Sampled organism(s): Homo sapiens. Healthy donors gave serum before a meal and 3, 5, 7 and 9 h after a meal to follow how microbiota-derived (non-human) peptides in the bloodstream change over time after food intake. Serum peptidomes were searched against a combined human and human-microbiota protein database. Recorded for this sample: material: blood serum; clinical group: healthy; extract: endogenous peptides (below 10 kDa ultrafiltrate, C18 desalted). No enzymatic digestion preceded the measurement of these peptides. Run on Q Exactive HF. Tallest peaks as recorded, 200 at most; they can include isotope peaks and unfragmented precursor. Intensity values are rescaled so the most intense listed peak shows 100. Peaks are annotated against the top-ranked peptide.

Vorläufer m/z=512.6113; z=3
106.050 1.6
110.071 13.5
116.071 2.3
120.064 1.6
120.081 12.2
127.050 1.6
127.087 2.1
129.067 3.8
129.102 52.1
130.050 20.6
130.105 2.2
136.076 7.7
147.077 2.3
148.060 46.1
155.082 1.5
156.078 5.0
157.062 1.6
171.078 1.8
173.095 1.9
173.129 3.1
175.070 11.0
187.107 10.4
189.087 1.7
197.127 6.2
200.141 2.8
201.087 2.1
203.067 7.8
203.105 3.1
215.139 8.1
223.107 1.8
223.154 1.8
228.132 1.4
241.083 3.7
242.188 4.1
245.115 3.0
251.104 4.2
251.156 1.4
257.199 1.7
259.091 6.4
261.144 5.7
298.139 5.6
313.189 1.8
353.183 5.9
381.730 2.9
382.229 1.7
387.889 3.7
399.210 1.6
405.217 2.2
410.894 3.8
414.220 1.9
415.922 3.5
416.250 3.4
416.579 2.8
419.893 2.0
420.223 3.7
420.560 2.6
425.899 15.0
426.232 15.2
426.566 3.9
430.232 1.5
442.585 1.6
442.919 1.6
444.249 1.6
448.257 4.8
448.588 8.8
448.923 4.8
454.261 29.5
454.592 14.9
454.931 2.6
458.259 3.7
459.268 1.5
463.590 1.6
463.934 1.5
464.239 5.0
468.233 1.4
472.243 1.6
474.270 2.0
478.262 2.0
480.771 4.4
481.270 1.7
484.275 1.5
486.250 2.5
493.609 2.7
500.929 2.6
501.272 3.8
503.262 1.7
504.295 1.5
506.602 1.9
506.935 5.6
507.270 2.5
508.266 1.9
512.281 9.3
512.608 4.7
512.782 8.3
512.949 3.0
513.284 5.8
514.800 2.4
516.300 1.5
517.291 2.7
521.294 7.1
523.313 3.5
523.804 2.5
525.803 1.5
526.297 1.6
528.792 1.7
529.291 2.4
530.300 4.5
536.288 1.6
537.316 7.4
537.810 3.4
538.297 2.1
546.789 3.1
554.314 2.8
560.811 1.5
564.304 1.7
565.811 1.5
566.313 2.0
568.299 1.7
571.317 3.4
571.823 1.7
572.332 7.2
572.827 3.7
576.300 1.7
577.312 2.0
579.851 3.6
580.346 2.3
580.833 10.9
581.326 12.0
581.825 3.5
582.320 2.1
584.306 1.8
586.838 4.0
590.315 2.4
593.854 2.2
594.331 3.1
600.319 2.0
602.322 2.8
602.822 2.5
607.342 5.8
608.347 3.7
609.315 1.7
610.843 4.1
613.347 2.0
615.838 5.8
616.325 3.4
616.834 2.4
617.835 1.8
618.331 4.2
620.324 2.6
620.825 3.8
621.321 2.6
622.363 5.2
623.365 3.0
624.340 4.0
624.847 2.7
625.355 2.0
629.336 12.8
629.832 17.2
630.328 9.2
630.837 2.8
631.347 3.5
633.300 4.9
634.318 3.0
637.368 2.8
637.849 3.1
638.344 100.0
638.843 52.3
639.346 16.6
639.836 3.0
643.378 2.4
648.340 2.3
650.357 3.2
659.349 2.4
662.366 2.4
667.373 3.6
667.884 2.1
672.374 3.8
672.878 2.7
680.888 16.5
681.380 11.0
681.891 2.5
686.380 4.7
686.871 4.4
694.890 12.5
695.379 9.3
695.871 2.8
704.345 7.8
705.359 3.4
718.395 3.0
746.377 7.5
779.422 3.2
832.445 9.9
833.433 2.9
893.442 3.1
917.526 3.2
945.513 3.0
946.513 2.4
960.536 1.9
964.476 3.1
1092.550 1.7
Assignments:
148.060 → y1 +E
261.144 → y2 +I
659.349 → y5 +RQN
746.377 → y6 +S
893.442 → y7 +F
964.476 → y8 +A
546.789 → y9^2 +K
610.843 → y10^2 +K
667.373 → y11^2 +L
474.270 → y12^3 +S
203.067 → b2 +DS
444.249 → b4 +LK
572.332 → b5 +K
643.378 → b6 +A
517.291 → b9^2 +FSR
581.326 → b10^2 +Q
638.344 → b11^2 +N
694.890 → b12^2 +I
130.050 → y1-H2O
602.322 → y10-NH3^2
298.139 → b3-H2O
426.232 → b4-H2O
313.189 → b6-H2O^2
430.232 → b8-H2O^2
629.336 → b11-H2O^2
629.832 → b11-NH3^2
686.380 → b12-NH3^2
175.070 → a2
416.250 → a4
506.602 → prec-H2O^3
506.935 → prec-NH3^3
512.608 → prec^3
228.132 → internal-NI
242.188 → internal-LK
399.210 → internal-RQN
120.081 → immonium F
507.270 → prec-NH3^3 iso1
581.825 → b10^2 iso1
602.822 → y10-NH3^2 iso1
630.328 → b11-NH3^2 iso1
638.843 → b11^2 iso1
639.346 → b11^2 iso2
Best hit: DSLKKAFSRQNIE [99%]
Modified residues: none; Formula: C66H110N20O22; Calculated monoisotopic mass: 1534.8104 Da; Intensity explained: 41%; Bonds covered: 12 of 12; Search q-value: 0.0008; Observed mass: 1534.812 Da